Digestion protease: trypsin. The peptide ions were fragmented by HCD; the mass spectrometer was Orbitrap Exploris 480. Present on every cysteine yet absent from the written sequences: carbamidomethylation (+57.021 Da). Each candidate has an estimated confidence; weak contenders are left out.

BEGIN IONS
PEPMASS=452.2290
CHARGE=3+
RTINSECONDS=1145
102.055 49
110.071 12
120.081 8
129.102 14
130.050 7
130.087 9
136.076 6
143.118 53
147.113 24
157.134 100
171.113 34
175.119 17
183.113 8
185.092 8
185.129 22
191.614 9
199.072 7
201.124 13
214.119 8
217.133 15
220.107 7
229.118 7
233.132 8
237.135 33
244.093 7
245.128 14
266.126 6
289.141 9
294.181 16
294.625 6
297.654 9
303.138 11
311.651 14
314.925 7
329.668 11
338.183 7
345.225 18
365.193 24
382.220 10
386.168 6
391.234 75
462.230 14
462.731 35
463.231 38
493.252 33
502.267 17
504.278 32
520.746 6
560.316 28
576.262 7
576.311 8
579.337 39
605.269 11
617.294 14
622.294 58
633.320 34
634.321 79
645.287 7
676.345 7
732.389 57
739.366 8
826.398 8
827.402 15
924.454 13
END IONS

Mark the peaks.
147.11,y(1) +K
294.18,y(2) +F
391.23,y(3) +P
634.32,y(5) +NE
237.14,b(2) +VH
365.19,b(3) +Q
493.25,b(4) +Q
622.29,b(5) +E
311.65,b(5)++
129.10,y(1)-H2O
130.09,y(1)-NH3
502.27,y(4)-H2O
617.29,y(5)-NH3
605.27,b(5)-NH3
303.14,b(5)-NH3++
386.17,int QQE
102.06,imm. E
110.07,imm. H
120.08,imm. F

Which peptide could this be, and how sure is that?
VHQQEVNEPFK
Confidence: 0.99
Also possible: none

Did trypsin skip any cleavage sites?
Missed sites: 0.

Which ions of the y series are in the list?
y1, y2, y3 and y5.

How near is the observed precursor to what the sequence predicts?
That is an error of -1.9 ppm, since the calculated m/z is 452.2298.

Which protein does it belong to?
Small ribosomal subunit protein uS9 (rpsI, A0A2A2UIS7, Streptomyces albidoflavus), residues 79 to 89.